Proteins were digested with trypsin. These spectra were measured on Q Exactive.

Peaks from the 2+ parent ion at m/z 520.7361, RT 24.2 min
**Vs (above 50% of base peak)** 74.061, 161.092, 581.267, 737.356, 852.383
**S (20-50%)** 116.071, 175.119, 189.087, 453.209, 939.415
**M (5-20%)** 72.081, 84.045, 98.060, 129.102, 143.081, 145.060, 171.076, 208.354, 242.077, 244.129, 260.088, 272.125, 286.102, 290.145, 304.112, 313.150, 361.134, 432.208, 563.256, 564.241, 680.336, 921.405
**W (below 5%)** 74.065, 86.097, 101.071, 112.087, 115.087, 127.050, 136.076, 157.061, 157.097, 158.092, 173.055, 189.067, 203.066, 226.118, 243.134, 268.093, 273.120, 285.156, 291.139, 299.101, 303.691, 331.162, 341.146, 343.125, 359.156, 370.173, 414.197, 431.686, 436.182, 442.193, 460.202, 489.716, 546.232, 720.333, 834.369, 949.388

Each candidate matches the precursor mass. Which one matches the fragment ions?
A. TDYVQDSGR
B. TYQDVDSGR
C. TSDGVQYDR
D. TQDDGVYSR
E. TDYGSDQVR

Option C: TSDGVQYDR. Matched ions (b and y): 3 for A, 2 for B, 13 for C, 2 for D and 3 for E.

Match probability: 99%
Peaks accounted for:
immonium V: 72.081
a1: 74.061
immonium Q-17: 84.045
immonium Q: 101.071
immonium R-17: 112.087
int(GV-28): 129.102
immonium Y: 136.076
int(DG-28): 145.060
int(GV): 157.097
y1-17: 158.092
a2: 161.092
b2-18: 171.076
int(DG): 173.055
y1: 175.119
b2: 189.087
int(SD): 203.066
int(SDG-18): 242.077
int(SDG): 260.088
int(DGV): 272.125
y2-17: 273.120
int(GVQ): 285.156
b3-18: 286.102
y2: 290.145
y4^2+: 291.139
b3: 304.112
b4-18: 343.125
int(SDGV): 359.156
b4: 361.134
a5: 432.208
y3-17: 436.182
b5-18: 442.193
y3: 453.209
b5: 460.202
y4-18: 563.256
y4-17: 564.241
y4: 581.267
y5: 680.336
y6-17: 720.333
y6: 737.356
y7-18: 834.369
y7: 852.383
y8-18: 921.405
y8: 939.415